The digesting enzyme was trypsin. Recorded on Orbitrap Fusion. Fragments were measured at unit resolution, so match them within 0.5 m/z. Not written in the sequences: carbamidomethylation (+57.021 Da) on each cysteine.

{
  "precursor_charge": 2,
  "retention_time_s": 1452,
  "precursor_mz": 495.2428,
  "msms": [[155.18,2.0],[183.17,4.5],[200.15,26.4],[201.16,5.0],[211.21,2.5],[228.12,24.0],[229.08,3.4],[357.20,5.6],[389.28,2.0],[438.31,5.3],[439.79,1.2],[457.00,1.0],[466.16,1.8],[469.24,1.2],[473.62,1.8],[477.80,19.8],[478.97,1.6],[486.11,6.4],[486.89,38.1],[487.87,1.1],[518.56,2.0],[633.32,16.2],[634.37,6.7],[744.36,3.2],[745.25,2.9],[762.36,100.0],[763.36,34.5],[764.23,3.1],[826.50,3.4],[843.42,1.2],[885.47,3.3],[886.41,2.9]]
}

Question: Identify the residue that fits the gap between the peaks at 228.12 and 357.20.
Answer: The distance between the peaks is 129.08, which fits the residue mass of glutamate (E), 129.04.

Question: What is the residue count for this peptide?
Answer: Residues: 8.

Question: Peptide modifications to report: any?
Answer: Negative.

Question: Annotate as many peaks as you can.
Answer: y6 (762.36), y6 iso1 (763.36), a2 (200.15), b2 (228.12), y5 (633.32), y5 iso1 (634.37), b3 (357.20), y7 2+ (438.31), b7-NH3 (826.50), y6-H2O (744.36), b2-NH3 (211.21), y3 (389.28), b7 (843.42)

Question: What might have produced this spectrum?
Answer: NLEDELEK
Estimated confidence: 99%

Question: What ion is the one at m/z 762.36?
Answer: m/z 762.36, ion y6, the last 6 residues (EDELEK), charge 1+.

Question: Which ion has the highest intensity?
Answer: The ion y6 accounts for m/z 762.36: the last 6 residues (EDELEK), charge 1+.

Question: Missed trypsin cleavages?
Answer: No missed sites.